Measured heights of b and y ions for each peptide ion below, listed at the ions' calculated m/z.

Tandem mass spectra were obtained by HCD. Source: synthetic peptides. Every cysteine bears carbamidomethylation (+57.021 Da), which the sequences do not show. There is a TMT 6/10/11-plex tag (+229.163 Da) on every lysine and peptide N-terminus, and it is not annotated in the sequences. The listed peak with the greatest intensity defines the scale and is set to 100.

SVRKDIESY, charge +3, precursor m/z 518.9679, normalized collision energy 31
• 522.832	100 (b5++)

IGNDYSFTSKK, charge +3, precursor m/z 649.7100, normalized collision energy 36
• 629.346	100 (b4)
• 659.892	95 (y7++)
• 802.938	94 (y10++)
• 343.254	40 (b1)
• 376.276	35 (y1)
• 879.441	23 (b6)
• 461.310	21 (y4++)
• 578.361	21 (y6++)
• 820.566	20 (y3)
• 921.613	20 (y4)
• 534.845	18 (y5++)
• 786.427	17 (b10++)
• 792.409	16 (b5)
• 410.786	15 (y3++)
• 717.406	13 (y8++)
• 1155.714	13 (y6)
• 514.319	12 (b3)
• 774.427	12 (y9++)
• 1026.509	11 (b7)
• 1068.682	11 (y5)
• 400.276	10 (b2)
• 733.534	8 (y2)
• 1127.557	8 (b8)
• 367.270	6 (y2++)
• 1318.777	5 (y7)
• 1214.589	4 (b9)
• 1604.868	3 (y10)

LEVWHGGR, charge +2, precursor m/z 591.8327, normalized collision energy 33
• 757.445	100 (b4)
• 571.365	87 (b3)
• 840.411	87 (y7)
• 472.297	85 (b2)
• 711.369	68 (y6)
• 447.755	62 (b5++)
• 175.119	59 (y1)
• 476.266	54 (b6++)
• 1008.546	48 (b7)
• 612.300	45 (y5)
• 289.162	38 (y3)
• 894.503	24 (b5)
• 343.254	23 (b1)
• 426.221	17 (y4)
• 504.777	16 (b7++)
• 232.140	14 (y2)

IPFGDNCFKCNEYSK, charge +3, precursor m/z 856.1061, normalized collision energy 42
• 343.254	100 (b1)
• 376.276	29 (y1)
• 463.308	25 (y2)
• 626.371	18 (y3)
• 1029.487	9 (y6)
• 755.414	7 (y4)
• 759.424	5 (b5)
• 869.457	5 (y5)
• 440.307	4 (b2)
• 904.447	4 (y10++)
• 1112.532	4 (y14++)
• 587.375	2 (b3)
• 693.876	2 (y7++)
• 767.410	2 (y8++)
• 990.471	2 (y12++)
• 644.397	1 (b4)
• 1064.006	1 (y13++)

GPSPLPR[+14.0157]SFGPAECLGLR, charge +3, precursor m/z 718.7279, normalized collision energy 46
• 471.276	100 (b3)
• 175.119	54 (y1)
• 287.192	40 (b1)
• 681.413	40 (b5)
• 620.356	19 (b10++)
• 618.339	16 (y5)
• 972.493	14 (y9)
• 768.922	11 (b13++)
• 915.472	11 (y8)
• 1206.594	11 (y11)
• 345.224	8 (y3)
• 458.309	8 (y4)
• 288.203	7 (y2)
• 818.419	7 (y7)
• 704.401	6 (b12++)
• 747.382	6 (y6)
• 1119.562	6 (y10)
• 384.244	5 (b2)
• 842.454	5 (y15++)
• 568.329	4 (b4)
• 737.385	4 (y13++)
• 848.938	4 (b14++)
• 458.239	2 (y8++)
• 474.795	2 (b7++)
• 778.466	2 (b6)
• 905.480	2 (b15++)

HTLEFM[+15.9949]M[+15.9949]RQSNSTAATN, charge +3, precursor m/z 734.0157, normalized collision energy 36
• 133.061	100 (y1)
• 234.108	82 (y2)
• 948.451	46 (b14++)
• 710.403	44 (b4)
• 818.892	44 (b11++)
• 367.229	33 (b1)
• 912.932	30 (b13++)
• 355.705	26 (b4++)
• 468.277	23 (b2)
• 581.361	20 (b3)
• 862.408	20 (b12++)
• 983.969	20 (b15++)
• 429.240	15 (b5++)
• 761.871	15 (b10++)
• 718.355	11 (b9++)
• 502.757	10 (b6++)
• 305.146	9 (y3)
• 654.326	9 (b8++)
• 857.472	9 (b5)
• 291.184	8 (b3++)
• 525.252	7 (y10++)
• 564.262	7 (y6)
• 576.275	7 (b7++)
• 376.183	4 (y4)